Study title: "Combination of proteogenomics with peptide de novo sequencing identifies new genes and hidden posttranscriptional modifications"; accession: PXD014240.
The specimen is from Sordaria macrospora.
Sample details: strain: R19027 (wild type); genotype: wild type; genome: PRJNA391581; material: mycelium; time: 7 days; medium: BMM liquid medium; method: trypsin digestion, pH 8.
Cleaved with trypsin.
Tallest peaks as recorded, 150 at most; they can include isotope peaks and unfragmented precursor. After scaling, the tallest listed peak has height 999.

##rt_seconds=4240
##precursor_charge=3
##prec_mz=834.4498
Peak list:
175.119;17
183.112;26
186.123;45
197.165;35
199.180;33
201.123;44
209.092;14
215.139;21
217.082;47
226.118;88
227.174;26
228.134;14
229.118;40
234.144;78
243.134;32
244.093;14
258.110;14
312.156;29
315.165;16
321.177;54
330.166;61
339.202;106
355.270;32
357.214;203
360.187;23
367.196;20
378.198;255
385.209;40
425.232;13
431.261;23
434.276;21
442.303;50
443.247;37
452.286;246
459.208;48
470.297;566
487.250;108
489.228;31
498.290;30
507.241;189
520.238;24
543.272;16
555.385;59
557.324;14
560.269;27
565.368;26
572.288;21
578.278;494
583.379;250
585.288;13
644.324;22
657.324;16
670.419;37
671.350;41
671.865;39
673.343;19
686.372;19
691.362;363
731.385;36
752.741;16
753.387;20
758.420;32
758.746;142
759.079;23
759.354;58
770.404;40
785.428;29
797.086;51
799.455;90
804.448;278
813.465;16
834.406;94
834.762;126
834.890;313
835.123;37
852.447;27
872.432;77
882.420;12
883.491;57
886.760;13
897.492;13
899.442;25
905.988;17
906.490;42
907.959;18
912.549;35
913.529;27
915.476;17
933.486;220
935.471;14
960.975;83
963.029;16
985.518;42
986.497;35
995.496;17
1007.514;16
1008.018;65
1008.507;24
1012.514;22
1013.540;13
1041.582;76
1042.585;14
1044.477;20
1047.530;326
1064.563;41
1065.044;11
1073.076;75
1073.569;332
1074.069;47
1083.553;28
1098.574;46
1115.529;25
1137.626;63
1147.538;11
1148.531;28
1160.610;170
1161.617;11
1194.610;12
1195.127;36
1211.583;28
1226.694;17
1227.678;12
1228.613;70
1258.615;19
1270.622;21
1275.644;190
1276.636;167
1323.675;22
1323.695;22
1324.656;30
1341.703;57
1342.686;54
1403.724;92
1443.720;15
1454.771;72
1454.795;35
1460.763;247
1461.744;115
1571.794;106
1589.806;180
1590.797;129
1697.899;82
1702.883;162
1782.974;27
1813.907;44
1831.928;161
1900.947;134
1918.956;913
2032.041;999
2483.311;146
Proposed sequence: LDKLISELEGKDLNELIAEGSSK (confidence 99%)
Modifications: none
Calculated monoisotopic mass: 2500.3272 Da
Precursor mass error: +0.1 ppm
Bonds covered: 20 of 22
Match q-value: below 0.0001
Organism: Sordaria macrospora
Observed mass: 2500.328 Da
Residues whose order the peaks leave open: L1-D2, S22-K23
Annotation:
* 2032.041 = y19
* 1918.956 = y18
* 470.297 = b4
* 578.278 = y6
* 691.362 = y7
* 1047.530 = y10
* 804.448 = y8
* 378.198 = y4
* 583.379 = b5
* 1460.763 = y14
* 452.286 = b4-H2O
* 933.486 = y9
* 357.214 = b3
* 1275.644 = y12
* 507.241 = y5
* 1589.806 = y15
* 1160.610 = y11
* 1276.636 = y12 13C
* 1702.883 = y16
* 1831.928 = y17
* 1900.947 = y18-H2O
* 1590.797 = y15 13C
* 1571.794 = y15-H2O
* 339.202 = b3-H2O
* 1403.724 = y13
* 799.455 = b7
* 1697.899 = b15
* 234.144 = y2
* 1041.582 = b9
* 1073.076 = y20++
* 1008.018 = y19-NH3++
* 330.166 = internal ISE
* 555.385 = a5
* 321.177 = y3
* 442.303 = a4
* 459.208 = internal SELE
* 217.082 = internal SE
* 186.123 = internal GK
* 201.123 = a2
* 1813.907 = y17-H2O
* 1064.563 = y20-NH3++
* 229.118 = b2
* 670.419 = b6
* 443.247 = internal LISE
* 912.549 = b8
* 1454.795 = b13
* 199.180 = internal LI-CO
* 355.270 = internal KLI
* 243.134 = internal EL
* 489.228 = y5-H2O
* 312.156 = internal ISE-H2O
* 560.269 = y6-H2O
* 565.368 = b5-H2O
* 227.174 = internal LI
* 360.187 = y4-H2O
* 215.139 = internal EL-CO
* 1258.615 = y12-NH3
* 907.959 = y17-NH3++
* 915.476 = y9-H2O
* 1226.694 = b11
* 905.988 = b16++
* 1007.514 = y19-H2O++
* 315.165 = internal EGK
* 1443.720 = y14-NH3
* 1042.585 = b9 13C
* 228.134 = internal LN
* 258.110 = internal AEG
* 244.093 = internal NE
* 1161.617 = y11 13C